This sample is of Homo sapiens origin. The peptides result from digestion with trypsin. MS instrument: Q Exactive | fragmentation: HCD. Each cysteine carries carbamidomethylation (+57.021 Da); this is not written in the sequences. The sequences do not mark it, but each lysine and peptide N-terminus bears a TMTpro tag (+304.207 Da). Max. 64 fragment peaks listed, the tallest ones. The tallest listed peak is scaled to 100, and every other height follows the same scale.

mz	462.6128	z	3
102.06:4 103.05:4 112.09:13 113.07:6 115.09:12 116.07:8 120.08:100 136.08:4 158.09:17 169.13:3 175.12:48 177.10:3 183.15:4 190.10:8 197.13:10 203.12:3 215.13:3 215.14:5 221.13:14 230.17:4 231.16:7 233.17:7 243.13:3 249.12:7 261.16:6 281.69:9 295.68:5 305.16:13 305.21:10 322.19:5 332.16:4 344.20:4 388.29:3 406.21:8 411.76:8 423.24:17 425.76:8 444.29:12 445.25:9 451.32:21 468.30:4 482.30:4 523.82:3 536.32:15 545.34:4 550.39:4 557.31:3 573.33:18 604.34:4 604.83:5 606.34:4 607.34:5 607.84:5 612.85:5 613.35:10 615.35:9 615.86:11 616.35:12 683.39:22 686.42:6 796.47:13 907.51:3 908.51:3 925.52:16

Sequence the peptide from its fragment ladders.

The precursor at m/z 462.6128 with charge 3+ has a neutral mass of 1384.817 Da.

y ions: C-terminus first, starting mass water plus a proton (19.018):
y1 175.12: +156.10 = R
y2 322.19: +147.07 = F
y3 423.24: +101.05 = T
y4 536.32: +113.08 = L/I
y5 683.39: +147.07 = F
y6 796.47: +113.08 = L/I
y7 925.52: +129.05 = E
Last y ion to MH+: 460.30 = R with the terminal +304.21

The matching peptide is REIFITFR; 1384.815 Da is its calculated mass. These steps cannot tell L from I.

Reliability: 99%
Interpreted peaks:
175.12 → y1
322.19 → y2
423.24 → y3
536.32 → y4
683.39 → y5
796.47 → y6
925.52 → y7
231.16 → b1++
295.68 → b2++
425.76 → b4++
482.30 → b5++
158.09 → y1-NH3
305.16 → y2-NH3
406.21 → y3-NH3
203.12 → y3-H2O++
907.51 → y7-H2O
573.33 → b2-NH3
686.42 → b3-NH3
523.82 → b6-H2O++
197.13 → internal IT-H2O
215.14 → internal IT
221.13 → internal TF-CO
233.17 → internal IF-CO
243.13 → internal EI
249.12 → internal TF
261.16 → internal IF
102.06 → imm. E
112.09 → imm. R-NH3
120.08 → imm. F
305.21 → whole tag
908.51 → y7-H2O iso1